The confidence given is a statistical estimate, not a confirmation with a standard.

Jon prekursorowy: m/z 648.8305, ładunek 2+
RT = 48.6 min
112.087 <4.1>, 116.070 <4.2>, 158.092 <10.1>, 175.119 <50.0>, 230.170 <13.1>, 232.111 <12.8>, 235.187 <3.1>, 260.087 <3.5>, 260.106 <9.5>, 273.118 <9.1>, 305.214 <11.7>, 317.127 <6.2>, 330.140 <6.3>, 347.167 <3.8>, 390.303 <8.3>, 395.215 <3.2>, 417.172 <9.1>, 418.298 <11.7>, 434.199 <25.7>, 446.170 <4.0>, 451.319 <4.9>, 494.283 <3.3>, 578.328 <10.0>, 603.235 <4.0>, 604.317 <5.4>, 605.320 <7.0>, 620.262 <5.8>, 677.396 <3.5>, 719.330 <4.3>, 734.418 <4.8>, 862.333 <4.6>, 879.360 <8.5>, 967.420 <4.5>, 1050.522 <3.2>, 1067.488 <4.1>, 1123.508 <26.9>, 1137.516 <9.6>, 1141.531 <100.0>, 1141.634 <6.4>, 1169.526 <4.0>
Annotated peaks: y1 (175.119), y4 (434.199), int C[+57.0215]V-28 (232.111), b1 (418.298), cleaved tag (305.214), y1-17 (158.092), b2 (578.328), int C[+57.0215]V (260.106), y2-17 (273.118), y4-17 (417.172), y8 (879.360), a1 (390.303), y3-17 (330.140), int C[+57.0215]VG (317.127), y6 (620.262), b4 (734.418), y8-17 (862.333), y7 (719.330), R-17 immonium (112.087), y6-17 (603.235), int C[+57.0215]VGE (446.170), y3 (347.167), int SGD (260.087), b3 (677.396)
Interpretation: [+304.2071]-IC[+57.0215]VGESGDR (secure, 99%)
Formula: C46[13C]7H90N14[15N]2O19S
Mass error: +0.0 ppm
Specificity: one end was not made by the enzyme
Order not fixed by the main ion series: G7-D8

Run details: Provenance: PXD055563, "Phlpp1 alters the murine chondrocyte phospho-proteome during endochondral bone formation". The analysed material came from Mus musculus. The sample: material: chondrocytes; extract: total protein (unenriched); fraction: 10. The proteins were cleaved with trypsin. Source instrument: Orbitrap Fusion Lumos.